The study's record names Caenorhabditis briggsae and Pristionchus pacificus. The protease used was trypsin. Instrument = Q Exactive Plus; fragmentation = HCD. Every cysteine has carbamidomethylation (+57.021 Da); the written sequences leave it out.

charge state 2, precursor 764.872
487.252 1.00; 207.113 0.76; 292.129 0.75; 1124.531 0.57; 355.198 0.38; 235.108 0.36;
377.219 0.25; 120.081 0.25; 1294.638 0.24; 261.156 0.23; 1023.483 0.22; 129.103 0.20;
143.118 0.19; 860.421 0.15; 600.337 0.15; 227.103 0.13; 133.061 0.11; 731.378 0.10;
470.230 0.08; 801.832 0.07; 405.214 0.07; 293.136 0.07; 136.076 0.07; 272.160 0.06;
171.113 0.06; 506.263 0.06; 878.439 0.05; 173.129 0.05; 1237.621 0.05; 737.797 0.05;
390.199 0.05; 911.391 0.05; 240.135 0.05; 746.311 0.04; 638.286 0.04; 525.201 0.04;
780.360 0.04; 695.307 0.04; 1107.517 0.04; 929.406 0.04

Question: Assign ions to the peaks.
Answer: y1 +N = 133.061 | y2 +K = 261.156 | y3 +E = 390.199 | y4 +P = 487.252 | y5 +L = 600.337 | y6 +M = 731.378 | y7 +E = 860.421 | y8 +Y = 1023.483 | y9 +T = 1124.531 | y10 +I = 1237.621 | y11 +G = 1294.638 | b2 +SF = 235.108 | b3 +G = 292.129 | b4 +I = 405.214 | b5 +T = 506.263 | b8 +YEM = 929.406 | y4-NH3 = 470.230 | b7-H2O = 780.360 | b8-H2O = 911.391 | a2 = 207.113 | a4 = 377.219 | int(GI-CO) = 143.118 | int(GI) = 171.113 | int(PE) = 227.103 | int(GIT) = 272.160 | int(PEK) = 355.198 | int(TYEM) = 525.201 | immonium F = 120.081 | immonium Y = 136.076

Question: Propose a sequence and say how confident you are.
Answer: SFGITYEMLPEKN
Probability correct: 0.99

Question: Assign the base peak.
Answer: The peak at m/z 487.252 is the ion y4, which here means the last 4 residues (PEKN), charge 1+.

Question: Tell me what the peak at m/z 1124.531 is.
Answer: m/z 1124.531 corresponds to y9, i.e. the last 9 residues (TYEMLPEKN), charge 1+.

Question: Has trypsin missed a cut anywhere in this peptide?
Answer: The chain stayed uncut after K12, which makes 1.